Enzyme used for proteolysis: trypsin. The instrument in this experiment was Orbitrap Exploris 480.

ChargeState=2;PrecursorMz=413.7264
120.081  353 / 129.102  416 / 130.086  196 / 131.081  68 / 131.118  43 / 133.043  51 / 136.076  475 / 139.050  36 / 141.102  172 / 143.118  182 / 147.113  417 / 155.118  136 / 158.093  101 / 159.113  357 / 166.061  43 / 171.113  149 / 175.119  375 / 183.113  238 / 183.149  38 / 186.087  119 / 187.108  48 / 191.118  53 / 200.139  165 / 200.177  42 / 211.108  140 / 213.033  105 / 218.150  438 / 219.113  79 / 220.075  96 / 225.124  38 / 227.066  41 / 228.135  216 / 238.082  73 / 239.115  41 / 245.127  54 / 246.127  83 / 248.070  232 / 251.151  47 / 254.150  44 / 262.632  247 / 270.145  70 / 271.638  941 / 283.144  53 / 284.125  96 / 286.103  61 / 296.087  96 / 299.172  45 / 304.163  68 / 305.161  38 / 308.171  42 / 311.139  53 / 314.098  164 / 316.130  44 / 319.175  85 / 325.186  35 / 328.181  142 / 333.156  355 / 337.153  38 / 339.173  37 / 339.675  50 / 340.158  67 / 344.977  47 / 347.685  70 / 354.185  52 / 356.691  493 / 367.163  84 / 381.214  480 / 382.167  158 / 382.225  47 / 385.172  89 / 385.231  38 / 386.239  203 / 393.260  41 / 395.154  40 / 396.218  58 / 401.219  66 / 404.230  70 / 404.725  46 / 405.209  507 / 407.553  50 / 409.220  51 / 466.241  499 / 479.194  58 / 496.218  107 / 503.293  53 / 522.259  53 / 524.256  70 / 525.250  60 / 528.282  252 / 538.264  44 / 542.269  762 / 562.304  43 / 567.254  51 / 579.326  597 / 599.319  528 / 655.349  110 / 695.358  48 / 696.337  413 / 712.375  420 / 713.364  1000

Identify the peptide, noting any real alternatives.
INAFYAK
Reliability: 99%
Could also be: none found

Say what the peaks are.
120.081 = imm F; 129.102 = y1-H2O; 130.086 = y1-NH3; 136.076 = imm Y; 147.113 = y1; 200.139 = a2; 211.108 = b2-NH3; 218.150 = y2; 228.135 = b2; 299.172 = b3; 333.156 = internal NAF; 381.214 = y3; 404.725 = prec-H2O^2+; 405.209 = prec-NH3^2+; 496.218 = internal NAFY; 528.282 = y4; 599.319 = y5; 696.337 = y6-NH3; 713.364 = y6